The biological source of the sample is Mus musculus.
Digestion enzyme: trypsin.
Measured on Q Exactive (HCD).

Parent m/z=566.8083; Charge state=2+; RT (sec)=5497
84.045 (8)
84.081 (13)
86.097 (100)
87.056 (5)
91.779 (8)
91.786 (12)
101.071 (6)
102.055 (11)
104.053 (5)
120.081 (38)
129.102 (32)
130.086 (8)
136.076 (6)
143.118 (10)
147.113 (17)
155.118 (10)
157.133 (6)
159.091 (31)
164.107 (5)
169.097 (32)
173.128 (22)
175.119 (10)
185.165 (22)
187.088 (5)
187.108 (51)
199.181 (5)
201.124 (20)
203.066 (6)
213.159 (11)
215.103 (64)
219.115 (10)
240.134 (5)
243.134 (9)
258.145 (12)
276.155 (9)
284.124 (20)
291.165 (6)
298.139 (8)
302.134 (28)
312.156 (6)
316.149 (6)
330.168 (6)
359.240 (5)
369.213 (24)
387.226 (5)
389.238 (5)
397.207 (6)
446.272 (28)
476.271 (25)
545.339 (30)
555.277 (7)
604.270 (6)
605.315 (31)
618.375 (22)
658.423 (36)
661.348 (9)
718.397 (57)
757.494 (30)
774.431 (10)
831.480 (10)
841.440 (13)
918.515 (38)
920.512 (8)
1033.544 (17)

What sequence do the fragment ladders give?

Precursor neutral mass is 1131.602 Da (m/z 566.8083, charge state 2+).

y series, read from the C-terminus, beginning at water plus a proton (19.018):
y1 147.113: +128.095 = K
y2 276.155: +129.042 = E
y3 389.238: +113.083 = L/I
y4 476.271: +87.033 = S
y5 605.315: +129.044 = E
y6 718.397: +113.082 = L/I
y7 831.480: +113.083 = L/I
y8 918.515: +87.035 = S
y9 1033.544: +115.029 = D
Intact peptide (MH+) less the final y ion: 99.07 = V

b ladder, starting at 1.007 for a proton, read from the N-terminus:
b2 215.103: +214.096 = tentatively D + V, order unknown
b3 302.134: +87.031 = S

Assigned peptide VDSLLESLEK, theoretical mass 1131.602 Da. Telling L from I takes more than these masses.

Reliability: 0.99
Labelled peaks:
y1 147.113
y2 276.155
y3 389.238
y4 476.271
y5 605.315
y6 718.397
y7 831.480
y8 918.515
y9 1033.544
b2 215.103
b3 302.134
y1-H2O 129.102
y1-NH3 130.086
y2-H2O 258.145
b3-H2O 284.124
b4-H2O 397.207
a2 187.108
int(SL-CO) 173.128
int(SL) 201.124
int(DS) 203.066
int(LE) 243.134
int(DSL-H2O) 298.139
int(LES-H2O) 312.156
int(DSL) 316.149
int(LES) 330.168
E-H2O immonium 84.045
K-NH3 immonium 84.081
L/I immonium 86.097
E immonium 102.055